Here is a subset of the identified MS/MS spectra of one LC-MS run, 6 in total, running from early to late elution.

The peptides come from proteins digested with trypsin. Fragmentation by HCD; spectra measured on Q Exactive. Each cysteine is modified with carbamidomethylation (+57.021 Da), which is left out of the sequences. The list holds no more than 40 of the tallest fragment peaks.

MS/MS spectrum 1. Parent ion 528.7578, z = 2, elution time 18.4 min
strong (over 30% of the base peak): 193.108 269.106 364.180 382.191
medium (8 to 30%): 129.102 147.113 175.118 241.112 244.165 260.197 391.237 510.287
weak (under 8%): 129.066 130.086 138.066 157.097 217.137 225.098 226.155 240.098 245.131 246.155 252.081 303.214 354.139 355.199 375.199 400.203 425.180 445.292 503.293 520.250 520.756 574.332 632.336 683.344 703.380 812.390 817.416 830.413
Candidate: (pyro)-QQNAEAEKR
Certainty: 0.90
Calculated mass: 1055.4996 Da | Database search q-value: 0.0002
Marked peaks: 175.118 y1, 240.098 b2, 303.214 y2, 354.139 b3, 400.203 y7-H2O++, 425.180 b4, 503.293 y4, 520.250 p-NH3++, 632.336 y5, 703.380 y6, 817.416 y7

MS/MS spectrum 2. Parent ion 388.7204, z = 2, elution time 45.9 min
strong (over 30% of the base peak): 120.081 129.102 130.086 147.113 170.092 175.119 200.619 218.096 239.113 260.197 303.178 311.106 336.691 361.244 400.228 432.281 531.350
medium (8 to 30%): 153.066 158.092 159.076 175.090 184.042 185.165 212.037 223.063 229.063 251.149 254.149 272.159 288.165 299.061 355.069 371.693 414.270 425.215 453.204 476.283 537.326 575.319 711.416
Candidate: NMVATLK
Certainty: 0.99
Calculated mass: 775.4262 Da | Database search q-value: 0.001
Marked peaks: 129.102 y1-H2O, 130.086 y1-NH3, 147.113 y1, 218.096 a2, 229.063 b2-NH3, 254.149 int(VAT-H2O), 260.197 y2, 272.159 int(VAT), 361.244 y3, 414.270 y4-H2O, 432.281 y4, 531.350 y5

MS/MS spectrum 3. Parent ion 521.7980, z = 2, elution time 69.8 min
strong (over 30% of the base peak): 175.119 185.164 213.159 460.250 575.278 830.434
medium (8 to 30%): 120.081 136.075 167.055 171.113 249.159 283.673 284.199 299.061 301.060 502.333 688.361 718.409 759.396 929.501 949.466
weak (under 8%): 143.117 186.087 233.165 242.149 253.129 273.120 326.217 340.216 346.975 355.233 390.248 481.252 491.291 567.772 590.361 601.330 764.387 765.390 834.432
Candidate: LVAAIDGIDR
Certainty: 0.99
Calculated mass: 1041.5819 Da | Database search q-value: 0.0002
Marked peaks: 143.117 int(VA-CO), 171.113 int(VA), 175.119 y1, 185.164 a2, 213.159 b2, 242.149 int(VAA), 273.120 y2-NH3, 284.199 b3, 355.233 b4, 460.250 y4, 575.278 y5, 688.361 y6, 759.396 y7, 830.434 y8, 929.501 y9

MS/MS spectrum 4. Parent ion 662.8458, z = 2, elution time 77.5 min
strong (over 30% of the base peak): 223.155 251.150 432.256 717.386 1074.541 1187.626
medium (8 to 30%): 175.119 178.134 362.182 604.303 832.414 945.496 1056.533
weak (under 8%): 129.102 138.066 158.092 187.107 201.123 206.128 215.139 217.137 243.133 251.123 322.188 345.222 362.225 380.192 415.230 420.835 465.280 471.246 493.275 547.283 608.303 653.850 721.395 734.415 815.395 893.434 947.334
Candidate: HIEIDLGDSGLR
Certainty: 0.99
Calculated mass: 1323.6783 Da | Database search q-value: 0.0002
Marked peaks: 158.092 y1-NH3, 175.119 y1, 215.139 int(IE-CO), 223.155 a2, 243.133 int(IE), 251.150 b2, 345.222 y3, 362.182 b3-H2O, 380.192 b3, 415.230 y4-NH3, 432.256 y4, 465.280 a4, 471.246 int(IEID), 493.275 b4, 547.283 y5, 604.303 y6, 608.303 b5, 717.386 y7, 815.395 y8-NH3, 832.414 y8, 893.434 b8, 945.496 y9, 1056.533 y10-H2O, 1074.541 y10, 1187.626 y11

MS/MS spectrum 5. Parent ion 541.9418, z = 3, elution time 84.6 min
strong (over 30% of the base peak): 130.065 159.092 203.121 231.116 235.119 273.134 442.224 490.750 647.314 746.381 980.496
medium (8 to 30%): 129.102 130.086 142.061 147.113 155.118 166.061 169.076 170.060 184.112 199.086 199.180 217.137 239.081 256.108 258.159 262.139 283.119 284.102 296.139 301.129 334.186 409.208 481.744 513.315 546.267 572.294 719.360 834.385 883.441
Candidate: NWVMIPHVTHFDK
Certainty: 0.99
Calculated mass: 1622.8028 Da | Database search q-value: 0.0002
Marked peaks: 129.102 y1-H2O, 130.086 y1-NH3, 147.113 y1, 159.092 imm(W), 203.121 int(VM-CO), 231.116 int(VM), 235.119 int(PH), 262.139 y2, 273.134 a2, 283.119 b2-H2O, 284.102 b2-NH3, 301.129 b2, 334.186 int(PHV), 409.208 y3, 442.224 y7++, 481.744 y8-H2O++, 490.750 y8++, 546.267 y4, 572.294 int(PHVTH), 647.314 y5, 719.360 int(PHVTHF), 746.381 y6, 883.441 y7, 980.496 y8

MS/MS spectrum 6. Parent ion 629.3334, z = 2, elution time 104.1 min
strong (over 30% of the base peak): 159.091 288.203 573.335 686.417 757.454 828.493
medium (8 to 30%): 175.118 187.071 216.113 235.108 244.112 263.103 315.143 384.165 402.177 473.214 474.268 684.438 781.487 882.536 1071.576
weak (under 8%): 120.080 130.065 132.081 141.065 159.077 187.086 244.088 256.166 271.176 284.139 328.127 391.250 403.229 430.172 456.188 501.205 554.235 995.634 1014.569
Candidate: GEGWAAIVADLR
Certainty: 0.99
Calculated mass: 1256.6513 Da | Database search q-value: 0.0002
Marked peaks: 159.077 a2, 159.091 imm(W), 175.118 y1, 187.071 b2, 256.166 int(AAI), 271.176 y2-NH3, 288.203 y2, 315.143 int(GWA), 402.177 a4, 403.229 y3, 430.172 b4, 473.214 a5, 474.268 y4, 501.205 b5, 554.235 b6-H2O, 573.335 y5, 686.417 y6, 757.454 y7, 828.493 y8, 1014.569 y9